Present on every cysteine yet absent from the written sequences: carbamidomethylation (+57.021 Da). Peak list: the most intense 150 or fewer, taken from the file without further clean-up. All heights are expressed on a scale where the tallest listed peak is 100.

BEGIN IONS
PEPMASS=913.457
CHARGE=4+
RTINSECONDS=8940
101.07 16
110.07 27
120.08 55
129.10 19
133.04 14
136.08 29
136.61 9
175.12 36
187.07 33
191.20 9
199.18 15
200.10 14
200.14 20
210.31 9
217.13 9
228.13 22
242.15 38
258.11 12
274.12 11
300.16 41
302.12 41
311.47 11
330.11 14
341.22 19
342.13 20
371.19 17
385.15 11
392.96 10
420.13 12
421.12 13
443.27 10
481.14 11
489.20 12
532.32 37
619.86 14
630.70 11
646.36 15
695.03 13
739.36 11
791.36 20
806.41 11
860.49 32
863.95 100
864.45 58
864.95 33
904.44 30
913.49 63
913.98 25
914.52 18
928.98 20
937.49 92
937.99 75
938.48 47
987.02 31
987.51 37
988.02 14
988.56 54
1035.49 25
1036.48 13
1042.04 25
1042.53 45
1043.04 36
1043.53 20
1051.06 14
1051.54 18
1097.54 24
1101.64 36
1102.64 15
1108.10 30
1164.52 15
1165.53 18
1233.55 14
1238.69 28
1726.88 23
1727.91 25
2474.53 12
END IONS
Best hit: DALAQEYLMECIIQVFPDEFHLQTLNPFLR (99%)
Modified residues: only the fixed ones; Theoretical neutral mass: 3649.7949 Da; Share of listed intensity explained: 77%; Cleavages seen: 19 of 29; Observed mass: 3649.799 Da; Order not fixed by the main ion series: D1-A2, E6-Y7, C11-I13, P17-F20, T24-L25, P27-L29
Identified fragments: 175.12: y1; 532.32: y4; 646.36: y5; 860.49: y7; 988.56: y8; 1101.64: y9; 1238.69: y10; 619.86: y10^2; 1726.88: y14; 863.95: y14^2; 937.49: y15^2; 987.02: y16^2; 1051.06: y17^2; 1051.54: y25^3; 187.07: b2; 300.16: b3; 371.19: b4; 791.36: b7; 904.44: b8; 1035.49: b9; 1164.52: b10; 806.41: y13-H2O^2; 928.98: y15-NH3^2; 1042.04: y17-H2O^2; 1042.53: y17-NH3^2; 200.10: int. AQ; 200.14: int. QV-CO; 228.13: int. QV; 242.15: int. IQ; 258.11: int. QE; 274.12: int. CI; 341.22: int. IQV; 342.13: int. PDE; 421.12: int. MEC; 489.20: int. FPDE; 101.07: immonium Q; 110.07: immonium H; 120.08: immonium F; 133.04: immonium C(cam); 136.08: immonium Y; 864.45: y14^2 13C; 864.95: y14^2 13C2; 937.99: y15^2 13C; 938.48: y15^2 13C2; 987.51: y16^2 13C; 988.02: y16^2 13C2; 1043.04: y17-NH3^2 13C; 1043.53: y17-NH3^2 13C2; 1102.64: y9 13C; 1165.53: b10 13C

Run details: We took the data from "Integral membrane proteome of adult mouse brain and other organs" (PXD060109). Sample organism: Mus musculus. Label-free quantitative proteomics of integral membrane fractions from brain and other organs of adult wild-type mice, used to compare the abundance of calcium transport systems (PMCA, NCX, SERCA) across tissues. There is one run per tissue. The sample: genotype: wild type; material: forebrain; extract: integral membrane fraction (carbonate-extracted); time: adult. Proteins were cut into peptides with trypsin.